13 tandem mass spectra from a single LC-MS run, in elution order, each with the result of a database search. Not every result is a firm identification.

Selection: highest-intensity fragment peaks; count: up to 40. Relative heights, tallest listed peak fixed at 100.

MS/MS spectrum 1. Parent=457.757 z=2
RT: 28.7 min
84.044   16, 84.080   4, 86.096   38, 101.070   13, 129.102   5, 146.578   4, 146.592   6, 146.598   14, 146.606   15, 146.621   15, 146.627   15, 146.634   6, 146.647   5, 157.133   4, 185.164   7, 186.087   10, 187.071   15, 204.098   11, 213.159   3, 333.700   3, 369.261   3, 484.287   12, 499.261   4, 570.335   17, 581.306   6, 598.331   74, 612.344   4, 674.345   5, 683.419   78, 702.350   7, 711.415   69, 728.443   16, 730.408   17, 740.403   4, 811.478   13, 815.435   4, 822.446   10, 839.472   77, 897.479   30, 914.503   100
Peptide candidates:
1) VLRDNIQG [98%]
Cleavages seen: 7 of 7
Protein's organism: Homo sapiens
Peaks accounted for: 914.503 [precursor], 683.419 [a6], 839.472 [b7], 598.331 [b5], 711.415 [b6], 86.096 [L/I immonium], 570.335 [a5], 84.044 [Q-NH3 immonium], 187.071 [y2-NH3], 101.070 [Q immonium], 811.478 [a7], 484.287 [b4], 204.098 [y2], 186.087 [y2-H2O], 822.446 [b7-NH3], 185.164 [a2], 702.350 [y6], 581.306 [b5-NH3], 499.261 [int LRDN], 815.435 [y7], 213.159 [b2], 369.261 [b3]

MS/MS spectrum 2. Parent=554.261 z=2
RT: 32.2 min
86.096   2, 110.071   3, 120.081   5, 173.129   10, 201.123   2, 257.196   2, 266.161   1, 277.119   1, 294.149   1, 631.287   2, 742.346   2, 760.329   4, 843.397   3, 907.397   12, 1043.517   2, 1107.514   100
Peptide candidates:
1) SLFEEAHKM[Oxidation] [99%]
Cleavages seen: 4 of 8
Peaks accounted for: 1107.514 [precursor], 907.397 [y7], 173.129 [a2], 120.081 [F immonium], 760.329 [y6], 843.397 [y7-CH4SO], 110.071 [H immonium], 201.123 [b2], 86.096 [L/I immonium], 631.287 [y5], 294.149 [y2], 277.119 [y2-NH3]

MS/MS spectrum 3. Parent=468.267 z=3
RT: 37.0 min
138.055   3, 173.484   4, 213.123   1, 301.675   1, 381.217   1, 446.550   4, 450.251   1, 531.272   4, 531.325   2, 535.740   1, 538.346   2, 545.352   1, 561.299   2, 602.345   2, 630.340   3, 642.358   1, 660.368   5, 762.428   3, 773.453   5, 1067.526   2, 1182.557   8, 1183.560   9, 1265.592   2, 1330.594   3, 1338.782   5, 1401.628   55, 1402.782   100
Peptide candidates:
1) RLM[Oxidation]NVIEKERV [90%]
Cleavages seen: 4 of 10
Protein's organism: Homo sapiens
Peaks accounted for: 1402.782 [precursor], 660.368 [y5], 773.453 [y6], 531.272 [b4], 630.340 [b5], 531.325 [y4], 602.345 [a5], 642.358 [y5-H2O]

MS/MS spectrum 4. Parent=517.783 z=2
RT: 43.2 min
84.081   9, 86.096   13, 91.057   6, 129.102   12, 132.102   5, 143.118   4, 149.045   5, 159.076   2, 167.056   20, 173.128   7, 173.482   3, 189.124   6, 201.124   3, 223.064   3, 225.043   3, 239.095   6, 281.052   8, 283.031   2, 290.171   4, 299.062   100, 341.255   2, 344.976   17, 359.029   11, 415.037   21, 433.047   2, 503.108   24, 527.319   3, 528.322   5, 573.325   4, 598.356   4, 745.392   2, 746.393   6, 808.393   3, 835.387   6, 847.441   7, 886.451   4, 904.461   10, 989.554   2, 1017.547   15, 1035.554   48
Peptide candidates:
1) KVLGEAM[Oxidation]TGI [90%]
Cleavages seen: 6 of 9
Protein's organism: Homo sapiens
Peaks accounted for: 86.096 [L/I immonium], 84.081 [K-NH3 immonium], 189.124 [y2], 132.102 [y1], 598.356 [b6], 290.171 [y3], 527.319 [b5], 341.255 [b3], 745.392 [b7]

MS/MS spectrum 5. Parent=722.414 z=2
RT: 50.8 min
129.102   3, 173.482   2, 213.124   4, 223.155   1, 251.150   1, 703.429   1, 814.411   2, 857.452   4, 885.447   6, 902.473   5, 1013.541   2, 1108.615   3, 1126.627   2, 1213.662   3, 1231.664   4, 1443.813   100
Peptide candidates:
1) RLQEETGAKISVL [90%]
Cleavages seen: 5 of 12
Protein's organism: Homo sapiens
Peaks accounted for: 885.447 [b8], 857.452 [a8], 1108.615 [b10-H2O], 1213.662 [b11], 814.411 [b7], 1126.627 [b10], 1013.541 [b9]

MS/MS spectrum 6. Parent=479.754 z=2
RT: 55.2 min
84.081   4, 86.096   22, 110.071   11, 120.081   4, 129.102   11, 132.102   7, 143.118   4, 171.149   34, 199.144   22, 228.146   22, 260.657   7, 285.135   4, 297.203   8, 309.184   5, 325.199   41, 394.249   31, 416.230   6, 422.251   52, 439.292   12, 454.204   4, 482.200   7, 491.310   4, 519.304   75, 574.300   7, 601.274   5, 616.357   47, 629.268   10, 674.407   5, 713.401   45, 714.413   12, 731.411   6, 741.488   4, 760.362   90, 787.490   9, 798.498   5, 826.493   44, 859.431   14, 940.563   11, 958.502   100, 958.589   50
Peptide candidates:
1) VVGEGTHFL [99%]
Cleavages seen: 5 of 8
Protein's organism: Homo sapiens
Peaks accounted for: 958.502 [precursor], 760.362 [y7], 171.149 [a2], 86.096 [L/I immonium], 199.144 [b2], 859.431 [y8], 110.071 [H immonium], 574.300 [y5], 132.102 [y1], 416.230 [y3], 120.081 [F immonium]
Likely co-fragmented peptide: RAPPPPPLL, charge 2, m/z 479.30; its peaks: 228.146 [b2], 325.199 [b3], 422.251 [b4], 439.292 [y4], 519.304 [b5], 616.357 [b6], 826.493 [b8]

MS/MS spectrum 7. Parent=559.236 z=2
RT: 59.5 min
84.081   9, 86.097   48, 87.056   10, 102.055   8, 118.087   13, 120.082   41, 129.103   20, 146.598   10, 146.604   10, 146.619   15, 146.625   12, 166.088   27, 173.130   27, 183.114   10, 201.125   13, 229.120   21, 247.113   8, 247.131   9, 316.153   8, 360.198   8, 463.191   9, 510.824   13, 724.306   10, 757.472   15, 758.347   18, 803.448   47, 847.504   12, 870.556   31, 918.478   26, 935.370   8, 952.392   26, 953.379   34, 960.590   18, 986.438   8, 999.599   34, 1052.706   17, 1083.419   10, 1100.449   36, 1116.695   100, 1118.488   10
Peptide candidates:
1) VM[Oxidation]SEFNNNF [99%]
Cleavages seen: 4 of 8
Protein's organism: Homo sapiens
Peaks accounted for: 120.082 [F immonium], 166.088 [y1], 952.392 [b8], 87.056 [N immonium], 724.306 [b6], 183.114 [b2-CH4SO], 463.191 [b4], 102.055 [E immonium], 935.370 [b8-NH3], 247.113 [b2]

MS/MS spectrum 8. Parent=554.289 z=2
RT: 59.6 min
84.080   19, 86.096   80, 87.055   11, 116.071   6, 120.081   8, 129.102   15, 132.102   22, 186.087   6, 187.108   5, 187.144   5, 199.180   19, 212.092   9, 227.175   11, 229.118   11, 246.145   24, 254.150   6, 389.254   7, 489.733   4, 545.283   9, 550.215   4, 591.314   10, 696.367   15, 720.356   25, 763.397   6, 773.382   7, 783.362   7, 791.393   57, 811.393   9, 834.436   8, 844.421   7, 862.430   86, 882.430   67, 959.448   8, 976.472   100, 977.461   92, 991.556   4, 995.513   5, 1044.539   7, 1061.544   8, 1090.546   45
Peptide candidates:
1) KLFSDEAANI [99%]
Cleavages seen: 6 of 9
Protein's organism: Homo sapiens
Peaks accounted for: 976.472 [b9], 862.430 [b8], 86.096 [L/I immonium], 791.393 [b7], 720.356 [b6], 246.145 [y2], 132.102 [y1], 84.080 [K-NH3 immonium], 87.055 [N immonium], 229.118 [y2-NH3], 591.314 [b5], 545.283 [precursor-H2O(2+)], 120.081 [F immonium], 959.448 [b9-NH3], 834.436 [a8], 773.382 [b7-H2O], 389.254 [b3], 844.421 [b8-H2O], 186.087 [int AN], 763.397 [a7]

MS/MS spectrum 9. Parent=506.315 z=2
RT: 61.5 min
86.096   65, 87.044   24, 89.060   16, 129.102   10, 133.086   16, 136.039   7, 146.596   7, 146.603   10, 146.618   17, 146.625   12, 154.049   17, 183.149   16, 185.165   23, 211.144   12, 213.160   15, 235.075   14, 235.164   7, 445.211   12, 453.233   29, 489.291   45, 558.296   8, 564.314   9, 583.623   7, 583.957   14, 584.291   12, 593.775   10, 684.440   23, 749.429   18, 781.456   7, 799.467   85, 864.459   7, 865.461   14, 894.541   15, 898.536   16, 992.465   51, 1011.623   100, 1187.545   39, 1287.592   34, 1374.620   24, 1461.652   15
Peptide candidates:
1) IVDRPVTLV [65%]
2) IVDVRPTLV [20%]
The evidence is split between these peptides.
Peaks accounted for for the leading candidate: 1011.623 [precursor], 799.467 [y7], 86.096 [L/I immonium], 185.165 [a2], 684.440 [y6], 898.536 [y8], 894.541 [b8], 213.160 [b2], 564.314 [b5-NH3], 781.456 [b7]

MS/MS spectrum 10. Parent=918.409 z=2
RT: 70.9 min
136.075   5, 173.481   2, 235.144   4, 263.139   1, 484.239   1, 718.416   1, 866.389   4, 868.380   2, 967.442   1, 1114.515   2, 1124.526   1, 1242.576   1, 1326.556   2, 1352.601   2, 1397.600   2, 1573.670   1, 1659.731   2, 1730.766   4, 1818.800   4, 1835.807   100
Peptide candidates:
1) YVDDTQFVRFDSDAAS [99%]
Cleavages seen: 8 of 15
Peaks accounted for: 1835.807 [precursor], 136.075 [Y immonium], 235.144 [a2], 1730.766 [b15], 868.380 [y8], 1659.731 [b14], 1114.515 [y10], 1573.670 [y14], 1242.576 [y11], 1124.526 [b9], 263.139 [b2], 967.442 [y9]

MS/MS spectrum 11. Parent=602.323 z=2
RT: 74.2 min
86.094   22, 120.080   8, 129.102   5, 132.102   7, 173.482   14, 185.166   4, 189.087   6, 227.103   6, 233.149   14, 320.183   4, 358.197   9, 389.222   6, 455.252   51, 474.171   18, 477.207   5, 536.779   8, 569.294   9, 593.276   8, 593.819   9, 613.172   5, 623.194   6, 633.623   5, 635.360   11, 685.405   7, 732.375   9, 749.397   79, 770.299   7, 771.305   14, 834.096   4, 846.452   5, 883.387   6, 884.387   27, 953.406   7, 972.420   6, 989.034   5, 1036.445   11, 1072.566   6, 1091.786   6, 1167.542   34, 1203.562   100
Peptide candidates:
1) KLM[Oxidation]FVNPPEL [90%]
Cleavages seen: 5 of 9
Protein's organism: Homo sapiens
Peaks accounted for: 749.397 [b6], 455.252 [y4], 86.094 [L/I immonium], 635.360 [b5], 593.819 [precursor-NH3(2+)], 732.375 [b6-NH3], 358.197 [y3], 569.294 [y5], 120.080 [F immonium], 536.779 [b9(2+)], 685.405 [b6-CH4SO], 132.102 [y1], 227.103 [int PE], 389.222 [b3], 846.452 [b7]

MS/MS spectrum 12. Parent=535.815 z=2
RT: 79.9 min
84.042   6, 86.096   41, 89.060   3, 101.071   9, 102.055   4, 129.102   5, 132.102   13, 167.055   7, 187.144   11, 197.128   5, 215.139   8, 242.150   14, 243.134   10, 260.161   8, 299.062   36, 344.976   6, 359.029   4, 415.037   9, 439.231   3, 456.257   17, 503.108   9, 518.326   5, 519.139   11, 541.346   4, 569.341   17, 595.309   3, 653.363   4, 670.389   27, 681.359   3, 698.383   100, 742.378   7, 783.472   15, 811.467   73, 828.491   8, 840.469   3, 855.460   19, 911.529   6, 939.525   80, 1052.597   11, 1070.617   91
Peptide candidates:
1) RLGELELQL [60%]
2) DRALLELQL [35%]
The evidence is split between these peptides.
Peaks accounted for for the leading candidate: 698.383 [b6], 1070.617 [precursor], 939.525 [b8], 811.467 [b7], 86.096 [L/I immonium], 670.389 [a6], 456.257 [b4], 569.341 [b5], 783.472 [a7], 242.150 [y2-H2O], 132.102 [y1], 243.134 [y2-NH3], 101.071 [Q immonium], 260.161 [y2], 911.529 [a8], 541.346 [a5], 102.055 [E immonium], 439.231 [b4-NH3], 681.359 [b6-NH3]

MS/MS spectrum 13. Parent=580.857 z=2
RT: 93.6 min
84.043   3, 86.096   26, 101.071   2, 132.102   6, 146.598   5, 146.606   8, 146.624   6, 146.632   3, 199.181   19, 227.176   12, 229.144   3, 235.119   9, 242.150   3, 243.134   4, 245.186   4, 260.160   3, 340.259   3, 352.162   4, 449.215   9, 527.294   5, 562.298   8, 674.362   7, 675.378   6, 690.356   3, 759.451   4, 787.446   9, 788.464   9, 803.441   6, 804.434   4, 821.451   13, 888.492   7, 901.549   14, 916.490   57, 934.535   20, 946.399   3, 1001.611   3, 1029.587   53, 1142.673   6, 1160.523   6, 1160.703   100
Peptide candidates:
1) LILPHVDIQL [95%]
Cleavages seen: 5 of 9
Protein's organism: Homo sapiens
Peaks accounted for: 1160.703 [precursor], 86.096 [L/I immonium], 934.535 [y8], 199.181 [a2], 901.549 [b8], 821.451 [y7], 227.176 [b2], 788.464 [b7], 449.215 [int PHVD], 562.298 [int PHVDI], 132.102 [y1], 803.441 [y7-H2O], 352.162 [int HVD], 243.134 [y2-NH3], 242.150 [y2-H2O], 690.356 [int PHVDIQ], 260.160 [y2], 340.259 [b3], 84.043 [Q-NH3 immonium], 101.071 [Q immonium]
Likely co-fragmented peptide: RIQEFIELI, charge 2, m/z 580.84; its peaks: 245.186 [y2], 527.294 [b4], 674.362 [b5], 787.446 [b6], 916.490 [b7]

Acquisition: Species of origin: Homo sapiens. The sample: run type: fraction series; strain: SK-N-MC expressing HLA-A*02:01; material: cells; health: Ewing sarcoma; treatment: untreated; extract: HLA class I peptides (bb7.2 immunoprecipitation); fraction: 10. These peptides were analyzed without prior protease digestion. These spectra were measured on Orbitrap Fusion.